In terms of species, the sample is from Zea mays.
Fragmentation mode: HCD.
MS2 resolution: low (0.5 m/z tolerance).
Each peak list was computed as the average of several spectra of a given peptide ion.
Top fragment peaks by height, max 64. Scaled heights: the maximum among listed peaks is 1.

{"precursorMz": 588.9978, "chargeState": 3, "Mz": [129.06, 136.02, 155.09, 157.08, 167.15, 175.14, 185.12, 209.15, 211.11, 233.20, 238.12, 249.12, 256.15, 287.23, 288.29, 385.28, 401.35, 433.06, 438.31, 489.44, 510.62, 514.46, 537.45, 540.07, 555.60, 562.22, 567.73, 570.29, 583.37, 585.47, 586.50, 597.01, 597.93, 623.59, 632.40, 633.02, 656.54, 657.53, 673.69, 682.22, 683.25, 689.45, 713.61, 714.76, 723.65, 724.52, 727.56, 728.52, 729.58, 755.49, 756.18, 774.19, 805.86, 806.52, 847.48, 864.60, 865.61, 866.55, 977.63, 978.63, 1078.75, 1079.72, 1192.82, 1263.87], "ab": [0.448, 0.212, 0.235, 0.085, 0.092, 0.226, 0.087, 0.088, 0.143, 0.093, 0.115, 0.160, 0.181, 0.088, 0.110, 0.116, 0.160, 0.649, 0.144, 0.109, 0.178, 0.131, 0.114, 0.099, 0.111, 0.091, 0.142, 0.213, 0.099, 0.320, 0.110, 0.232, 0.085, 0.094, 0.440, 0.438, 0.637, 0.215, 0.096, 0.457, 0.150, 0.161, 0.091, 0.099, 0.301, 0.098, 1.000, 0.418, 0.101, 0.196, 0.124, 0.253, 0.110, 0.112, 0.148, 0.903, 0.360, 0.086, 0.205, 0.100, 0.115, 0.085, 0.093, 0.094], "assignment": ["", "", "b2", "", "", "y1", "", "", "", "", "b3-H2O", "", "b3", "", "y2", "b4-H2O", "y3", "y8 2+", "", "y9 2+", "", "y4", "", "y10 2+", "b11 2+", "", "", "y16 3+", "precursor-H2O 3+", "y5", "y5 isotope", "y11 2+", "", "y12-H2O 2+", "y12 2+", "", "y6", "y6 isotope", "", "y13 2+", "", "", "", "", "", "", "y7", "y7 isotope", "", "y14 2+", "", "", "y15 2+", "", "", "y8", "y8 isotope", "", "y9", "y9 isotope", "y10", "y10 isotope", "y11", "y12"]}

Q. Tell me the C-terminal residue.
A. R, arginine.

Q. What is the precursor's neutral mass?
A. Neutral mass = 3 × (m/z − 1.00728) = 1763.972 Da.

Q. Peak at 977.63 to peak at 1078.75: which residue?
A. Delta = 101.12; match: threonine (T) (residue mass 101.05).

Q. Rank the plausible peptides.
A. GPTM(ox)VANTLHAAAILLR 0.99